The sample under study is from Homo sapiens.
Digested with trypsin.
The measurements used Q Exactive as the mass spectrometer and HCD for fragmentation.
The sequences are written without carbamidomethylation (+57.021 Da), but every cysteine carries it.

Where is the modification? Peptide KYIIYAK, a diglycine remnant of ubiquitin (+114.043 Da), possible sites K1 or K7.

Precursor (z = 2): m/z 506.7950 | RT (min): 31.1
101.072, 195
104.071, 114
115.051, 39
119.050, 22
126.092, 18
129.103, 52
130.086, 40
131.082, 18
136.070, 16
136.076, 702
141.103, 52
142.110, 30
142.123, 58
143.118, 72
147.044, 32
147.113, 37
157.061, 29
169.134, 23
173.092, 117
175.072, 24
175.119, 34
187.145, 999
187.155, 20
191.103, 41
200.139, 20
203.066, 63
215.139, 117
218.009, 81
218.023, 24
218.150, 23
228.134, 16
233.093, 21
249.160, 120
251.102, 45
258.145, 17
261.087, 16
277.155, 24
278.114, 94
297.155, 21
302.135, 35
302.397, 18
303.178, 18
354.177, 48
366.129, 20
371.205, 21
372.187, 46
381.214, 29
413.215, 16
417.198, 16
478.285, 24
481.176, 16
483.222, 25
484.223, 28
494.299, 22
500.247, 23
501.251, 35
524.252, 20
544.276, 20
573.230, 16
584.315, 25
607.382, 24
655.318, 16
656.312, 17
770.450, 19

It is K1, and not K7, that fits y1 at 147.113, y3 at 381.214 and y5 at 607.382. The modification is placed on K1, which gives K(+114.04)YIIYAK.

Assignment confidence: 99%
Fragment ions: 147.113: y1 | 218.150: y2 | 381.214: y3 | 494.299: y4 | 607.382: y5 | 770.450: y6 | 129.103: y1-H2O | 130.086: y1-NH3 | 200.139: y2-H2O | 136.076: imm(Y)